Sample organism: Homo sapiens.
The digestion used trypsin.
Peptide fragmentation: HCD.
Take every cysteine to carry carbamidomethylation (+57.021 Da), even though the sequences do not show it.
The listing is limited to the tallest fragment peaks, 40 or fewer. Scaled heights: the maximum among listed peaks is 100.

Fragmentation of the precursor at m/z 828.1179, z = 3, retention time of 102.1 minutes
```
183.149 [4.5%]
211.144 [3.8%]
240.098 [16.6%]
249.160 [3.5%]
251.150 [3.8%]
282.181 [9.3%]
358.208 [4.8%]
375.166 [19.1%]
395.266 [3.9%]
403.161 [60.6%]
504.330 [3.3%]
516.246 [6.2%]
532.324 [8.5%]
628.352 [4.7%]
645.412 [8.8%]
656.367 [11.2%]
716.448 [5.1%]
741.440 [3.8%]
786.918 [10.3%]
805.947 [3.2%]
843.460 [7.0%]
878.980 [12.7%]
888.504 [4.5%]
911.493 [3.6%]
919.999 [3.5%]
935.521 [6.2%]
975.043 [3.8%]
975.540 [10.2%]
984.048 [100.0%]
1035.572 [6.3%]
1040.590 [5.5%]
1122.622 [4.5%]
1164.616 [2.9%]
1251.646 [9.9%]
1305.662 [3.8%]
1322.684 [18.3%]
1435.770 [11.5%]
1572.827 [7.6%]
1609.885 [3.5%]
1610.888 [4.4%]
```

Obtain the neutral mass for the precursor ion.
Neutral mass: 2481.332 Da; formula: (m/z − 1.00728) × 3.

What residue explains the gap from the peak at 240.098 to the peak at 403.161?
Spacing 163.063 -> tyrosine (Y), residue mass 163.063.

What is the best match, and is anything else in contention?
1. (-17.03)-QQYLPLALHLASEFFLRNPNK (prob. 99%)

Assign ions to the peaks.
internal LP-CO at 183.15, internal LP at 211.14, b2+ at 240.10, internal LH at 251.15, internal PLA at 282.18, y3+ at 358.21, a3+ at 375.17, internal LPLA at 395.27, b3+ at 403.16, b4+ at 516.25, internal PLALH at 532.32, y5+ at 628.35, internal PLALHL at 645.41, y6+ at 741.44, y13++ at 786.92, y14++ at 843.46, y15++ at 878.98, y7+ at 888.50, y16++ at 935.52, y17-H2O++ at 975.04, y17-NH3++ at 975.54, y17++ at 984.05, y8+ at 1035.57, y18++ at 1040.59, y9+ at 1164.62, y10+ at 1251.65, y11-NH3+ at 1305.66, y11+ at 1322.68, y12+ at 1435.77, y13+ at 1572.83

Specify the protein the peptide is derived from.
Sister chromatid cohesion protein PDS5 homolog A (PDS5A, Q29RF7), residues 64 to 84.

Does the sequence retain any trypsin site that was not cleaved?
Yes, 1: after R17.

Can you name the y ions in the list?
y3, y5, y6, y7, y8, y9, y10, y11, y12, y13, y14, y15, y16, y17 and y18.

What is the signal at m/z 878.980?
At m/z 878.980: y15++, corresponding to the last 15 residues (ALHLASEFFLRNPNK), charge 2+.